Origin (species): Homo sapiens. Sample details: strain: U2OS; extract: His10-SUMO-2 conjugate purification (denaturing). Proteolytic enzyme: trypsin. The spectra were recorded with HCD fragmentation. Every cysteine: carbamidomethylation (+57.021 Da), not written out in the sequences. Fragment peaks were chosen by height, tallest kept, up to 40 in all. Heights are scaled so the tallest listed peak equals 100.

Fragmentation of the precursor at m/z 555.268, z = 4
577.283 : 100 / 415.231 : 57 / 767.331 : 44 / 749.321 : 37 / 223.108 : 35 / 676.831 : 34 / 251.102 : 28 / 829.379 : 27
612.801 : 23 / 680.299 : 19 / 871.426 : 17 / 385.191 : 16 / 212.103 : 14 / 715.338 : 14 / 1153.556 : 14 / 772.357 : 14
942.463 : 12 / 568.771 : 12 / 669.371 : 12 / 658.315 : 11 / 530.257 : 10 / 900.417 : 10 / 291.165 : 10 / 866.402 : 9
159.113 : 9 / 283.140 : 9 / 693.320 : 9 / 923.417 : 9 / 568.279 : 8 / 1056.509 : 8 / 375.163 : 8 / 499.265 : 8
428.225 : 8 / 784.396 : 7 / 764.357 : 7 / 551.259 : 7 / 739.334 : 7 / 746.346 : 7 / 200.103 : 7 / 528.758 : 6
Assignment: SRGYSESVGAAPNASDGLAHSGK - 99%
PTMs: none; Monoisotopic mass: 2217.0410 Da; Protein match: Axin-1 (AXIN1, O15169); Position in protein: 575-597; Species: Homo sapiens; Order taken from the database: S1-S5, G17-L18, S21-K23
Assignments:
577.283 : 100 y12++ / 415.231 : 57 none / 767.331 : 44 b7 / 749.321 : 37 b7-H2O / 223.108 : 35 none / 676.831 : 34 y15++ / 251.102 : 28 none / 829.379 : 27 none
612.801 : 23 y13++ / 680.299 : 19 b6 / 871.426 : 17 y9 / 385.191 : 16 y12+++ / 212.103 : 14 int(PN) / 715.338 : 14 none / 1153.556 : 14 y12 / 772.357 : 14 none
942.463 : 12 y10 / 568.771 : 12 y12-NH3++ / 669.371 : 12 y7 / 658.315 : 11 none / 530.257 : 10 none / 900.417 : 10 none / 291.165 : 10 y3 / 866.402 : 9 b8
159.113 : 9 none / 283.140 : 9 int(APN) / 693.320 : 9 none / 923.417 : 9 b9 / 568.279 : 8 y12-H2O++ / 1056.509 : 8 y11 / 375.163 : 8 b7-H2O++ / 499.265 : 8 y5
428.225 : 8 y4 / 784.396 : 7 y8 / 764.357 : 7 none / 551.259 : 7 b5 / 739.334 : 7 a7 / 746.346 : 7 none / 200.103 : 7 int(GAA) / 528.758 : 6 y11++
Probably co-isolated: SYLSGGAGAAGGGGADPGNK (3+, m/z 555.26): b2 251.102, y4 415.231, y5 530.257, y7 658.315, b8 693.320, y8 715.338, b9 764.357, y9 772.357, y10 829.379, y11 900.417